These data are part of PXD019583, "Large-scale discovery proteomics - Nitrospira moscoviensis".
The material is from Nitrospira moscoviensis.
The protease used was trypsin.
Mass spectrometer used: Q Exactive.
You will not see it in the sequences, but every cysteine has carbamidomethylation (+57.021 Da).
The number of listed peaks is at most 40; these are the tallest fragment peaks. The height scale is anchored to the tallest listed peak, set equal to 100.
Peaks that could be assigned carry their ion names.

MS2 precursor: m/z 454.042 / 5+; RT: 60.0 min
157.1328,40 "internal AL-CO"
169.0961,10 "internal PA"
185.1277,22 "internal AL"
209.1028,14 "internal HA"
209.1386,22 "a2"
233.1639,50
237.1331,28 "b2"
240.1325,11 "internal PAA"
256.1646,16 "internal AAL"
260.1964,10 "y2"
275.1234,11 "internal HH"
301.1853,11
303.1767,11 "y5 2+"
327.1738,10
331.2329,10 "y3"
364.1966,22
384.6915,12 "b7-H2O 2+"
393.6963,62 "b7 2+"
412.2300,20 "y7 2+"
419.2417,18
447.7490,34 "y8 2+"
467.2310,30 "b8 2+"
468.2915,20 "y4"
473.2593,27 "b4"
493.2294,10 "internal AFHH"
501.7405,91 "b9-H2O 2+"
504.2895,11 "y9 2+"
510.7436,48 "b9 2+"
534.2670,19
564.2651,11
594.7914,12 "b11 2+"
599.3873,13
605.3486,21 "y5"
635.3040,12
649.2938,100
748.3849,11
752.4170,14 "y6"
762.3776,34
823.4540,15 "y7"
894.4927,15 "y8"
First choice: HVVHPTDFSPAALAAFHHALK
Match confidence: 99%
Modified residues: none
Molecular formula: C106H156N30O26
Monoisotopic mass: 2265.1807 Da
Intensity explained: 67%
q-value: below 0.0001
Protein: Putative Universal stress protein (NITMOv2_2991, A0A0K2GEL7)
Measured neutral mass: 2265.174 Da